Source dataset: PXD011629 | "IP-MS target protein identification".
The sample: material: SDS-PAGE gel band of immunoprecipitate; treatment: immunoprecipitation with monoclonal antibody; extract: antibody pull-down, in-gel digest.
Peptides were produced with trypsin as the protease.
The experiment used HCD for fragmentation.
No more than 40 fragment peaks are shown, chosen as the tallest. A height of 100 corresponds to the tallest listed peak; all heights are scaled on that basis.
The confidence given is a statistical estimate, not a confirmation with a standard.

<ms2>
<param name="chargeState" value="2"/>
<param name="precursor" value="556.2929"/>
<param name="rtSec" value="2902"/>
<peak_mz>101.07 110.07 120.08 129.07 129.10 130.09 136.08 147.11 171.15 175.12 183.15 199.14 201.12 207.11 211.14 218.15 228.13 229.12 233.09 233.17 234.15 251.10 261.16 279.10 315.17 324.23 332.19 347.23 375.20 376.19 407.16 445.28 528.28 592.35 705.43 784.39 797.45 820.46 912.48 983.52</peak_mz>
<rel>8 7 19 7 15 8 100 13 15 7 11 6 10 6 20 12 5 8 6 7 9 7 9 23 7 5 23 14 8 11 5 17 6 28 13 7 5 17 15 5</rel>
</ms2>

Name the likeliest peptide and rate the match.
GAYDIFLNAK
Confidence: 99%

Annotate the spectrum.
[(101.07, "a2"), (120.08, "Imm-F"), (129.07, "b2"), (129.10, "y1-H2O"), (130.09, "y1-NH3"), (136.08, "Imm-Y"), (147.11, "y1"), (201.12, "y2-NH3"), (218.15, "y2"), (228.13, "internal LN"), (229.12, "internal DI"), (233.17, "internal IF-CO"), (251.10, "internal YD-CO"), (261.16, "internal IF"), (279.10, "internal YD"), (315.17, "y3-NH3"), (332.19, "y3"), (375.20, "internal FLN"), (376.19, "internal DIF"), (407.16, "b4"), (445.28, "y4"), (592.35, "y5"), (705.43, "y6"), (820.46, "y7"), (983.52, "y8")]

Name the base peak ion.
Ion Imm-Y is the peak at m/z 136.08: the immonium ion of tyrosine.

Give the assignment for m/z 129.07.
The ion at m/z 129.07 is b2, corresponding to the first 2 residues (GA), charge 1+.

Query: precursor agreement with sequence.
The m/z calculates to 556.2928, so the error is +0.3 ppm.